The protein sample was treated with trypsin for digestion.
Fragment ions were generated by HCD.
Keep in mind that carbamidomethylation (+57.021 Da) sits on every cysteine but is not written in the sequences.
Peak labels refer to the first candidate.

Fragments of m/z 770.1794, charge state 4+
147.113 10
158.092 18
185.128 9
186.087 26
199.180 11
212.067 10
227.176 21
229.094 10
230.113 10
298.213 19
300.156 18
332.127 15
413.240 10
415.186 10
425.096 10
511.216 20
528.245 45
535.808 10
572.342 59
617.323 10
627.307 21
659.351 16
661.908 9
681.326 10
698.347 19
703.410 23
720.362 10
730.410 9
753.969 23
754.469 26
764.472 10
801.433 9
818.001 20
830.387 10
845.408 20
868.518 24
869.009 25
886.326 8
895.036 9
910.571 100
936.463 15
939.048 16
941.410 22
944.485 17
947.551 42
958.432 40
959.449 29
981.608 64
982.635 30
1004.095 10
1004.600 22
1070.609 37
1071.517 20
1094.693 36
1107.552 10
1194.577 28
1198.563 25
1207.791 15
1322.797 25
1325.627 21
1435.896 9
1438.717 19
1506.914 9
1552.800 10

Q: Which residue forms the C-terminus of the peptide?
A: K = lysine.

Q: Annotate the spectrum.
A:
m/z 147.11: y1+
m/z 158.09: a2+
m/z 185.13: AL internal
m/z 186.09: b2+
m/z 199.18: LL-CO internal
m/z 227.18: LL internal
m/z 230.11: TQ internal
m/z 298.21: LLA internal
m/z 300.16: ALD internal
m/z 332.13: AME internal
m/z 413.24: ALDL internal
m/z 511.22: b5-NH3+
m/z 528.25: b5+
m/z 572.34: y6+
m/z 627.31: b6+
m/z 661.91: y13++
m/z 681.33: b7-NH3+
m/z 698.35: b7+
m/z 753.97: y15++
m/z 754.47: y15++ 13C
m/z 818.00: y16++
m/z 868.52: y17++
m/z 895.04: y18-H2O++
m/z 910.57: y9+
m/z 939.05: y19-NH3++
m/z 941.41: b9-NH3+
m/z 947.55: y19++
m/z 958.43: b9+
m/z 981.61: y10+
m/z 1004.10: y20++
m/z 1004.60: y20++ 13C
m/z 1071.52: b10+
m/z 1094.69: y11+
m/z 1207.79: y12+
m/z 1322.80: y13+
m/z 1325.63: b13-NH3+
m/z 1435.90: y14+
m/z 1506.91: y15+

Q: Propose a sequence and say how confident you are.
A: NAENVVAMELLSATQALDLLAPLKPSAAVK
Match probability: 99%
Other candidates: none
Looks chimeric with: NNDDIAIIIMSYVADHDIFK, charge 3, m/z 769.72; its peaks: b2+ 229.09, y5+ 659.35, y8+ 944.49, y9+ 1107.55, y10+ 1194.58